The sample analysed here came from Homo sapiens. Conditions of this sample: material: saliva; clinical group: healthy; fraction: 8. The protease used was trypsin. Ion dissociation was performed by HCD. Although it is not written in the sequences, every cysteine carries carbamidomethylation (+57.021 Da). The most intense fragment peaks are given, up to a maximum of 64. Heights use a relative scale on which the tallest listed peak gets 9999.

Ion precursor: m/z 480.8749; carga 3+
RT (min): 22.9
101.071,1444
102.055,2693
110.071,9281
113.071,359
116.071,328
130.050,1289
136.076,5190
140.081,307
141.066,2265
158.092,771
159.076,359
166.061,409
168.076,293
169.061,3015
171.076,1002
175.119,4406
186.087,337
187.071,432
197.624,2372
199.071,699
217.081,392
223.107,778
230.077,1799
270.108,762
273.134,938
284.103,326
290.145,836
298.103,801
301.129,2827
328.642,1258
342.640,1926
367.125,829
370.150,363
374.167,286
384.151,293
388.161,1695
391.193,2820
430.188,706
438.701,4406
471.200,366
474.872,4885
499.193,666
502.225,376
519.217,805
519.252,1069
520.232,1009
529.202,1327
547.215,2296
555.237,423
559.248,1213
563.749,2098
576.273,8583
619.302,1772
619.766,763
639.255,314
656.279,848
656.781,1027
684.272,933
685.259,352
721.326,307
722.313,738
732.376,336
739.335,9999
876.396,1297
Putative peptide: QGQ[Deamidated]SYHYGQTDR (strong)
Mass error: -2.6 ppm
Share of listed intensity explained: 77%
Backbone bonds with an ion: 11 of 11
Source protein: Repetin (RPTN, Q6XPR3)
Neutral mass: 1439.603 Da
Fragment matches:
175.12	y1
290.15	y2
391.19	y3
519.25	y4
576.27	y5
739.34	y6
876.40	y7
438.70	y7 2+
520.23	y8 2+
563.75	y9 2+
656.78	y11 2+
186.09	b2
374.17	y3-NH3
502.23	y4-NH3
559.25	y5-NH3
721.33	y6-H2O
722.31	y6-NH3
430.19	y7-NH3 2+
555.24	y9-NH3 2+
168.08	b2-H2O
169.06	b2-NH3
298.10	b3-NH3
384.15	b4-H2O
547.22	b5-H2O
684.27	b6-H2O
685.26	b6-NH3
342.64	b6-H2O 2+
101.07	a1
158.09	a2
474.87	precursor-H2O 3+
159.08	int GQ[Deamidated]-CO
187.07	int GQ[Deamidated]
199.07	int Q[Deamidated]S-H2O
217.08	int Q[Deamidated]S
273.13	int YH-CO
301.13	int YH
370.15	int SYH-H2O
388.16	int SYH
110.07	imm H
136.08	imm Y